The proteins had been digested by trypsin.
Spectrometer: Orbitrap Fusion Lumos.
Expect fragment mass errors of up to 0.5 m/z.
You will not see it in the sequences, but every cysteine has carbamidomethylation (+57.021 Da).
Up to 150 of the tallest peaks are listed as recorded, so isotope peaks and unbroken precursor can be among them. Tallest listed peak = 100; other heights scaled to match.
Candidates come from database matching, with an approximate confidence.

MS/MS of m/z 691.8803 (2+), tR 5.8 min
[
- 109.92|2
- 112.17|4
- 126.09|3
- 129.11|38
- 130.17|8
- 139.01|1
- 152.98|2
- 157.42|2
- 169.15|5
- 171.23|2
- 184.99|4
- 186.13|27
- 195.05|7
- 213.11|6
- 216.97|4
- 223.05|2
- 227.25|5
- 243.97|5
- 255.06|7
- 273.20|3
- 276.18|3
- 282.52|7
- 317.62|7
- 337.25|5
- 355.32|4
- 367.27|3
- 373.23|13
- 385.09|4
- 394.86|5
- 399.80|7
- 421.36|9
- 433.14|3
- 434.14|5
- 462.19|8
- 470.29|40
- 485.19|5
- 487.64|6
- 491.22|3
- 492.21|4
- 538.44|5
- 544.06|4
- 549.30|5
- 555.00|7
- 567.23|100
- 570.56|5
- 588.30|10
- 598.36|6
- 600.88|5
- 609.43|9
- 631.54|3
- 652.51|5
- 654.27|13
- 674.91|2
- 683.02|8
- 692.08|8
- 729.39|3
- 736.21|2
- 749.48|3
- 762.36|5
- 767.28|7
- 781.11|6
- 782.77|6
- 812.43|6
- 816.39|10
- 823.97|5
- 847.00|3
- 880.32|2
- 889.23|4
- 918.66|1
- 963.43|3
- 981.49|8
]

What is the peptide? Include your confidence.
GKSETILSPPPEK - secure, 99%

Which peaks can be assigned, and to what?
* 129.11 = y1-H2O+
* 186.13 = b2+
* 255.06 = b3-H2O+
* 273.20 = b3+
* 276.18 = y2+
* 373.23 = y3+
* 385.09 = b4-NH3+
* 470.29 = y4+
* 485.19 = b5-H2O+
* 549.30 = y5-H2O+
* 567.23 = y5+
* 588.30 = a6+
* 598.36 = b6-H2O+
* 654.27 = y6+
* 729.39 = b7+
* 767.28 = y7+
* 816.39 = b8+
* 963.43 = y9-H2O+
* 981.49 = y9+

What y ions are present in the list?
y2, y3, y4, y5, y6, y7 and y9.

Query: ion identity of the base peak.
m/z 567.23 is assigned as y5+, that is, the last 5 residues (PPPEK), charge 1+.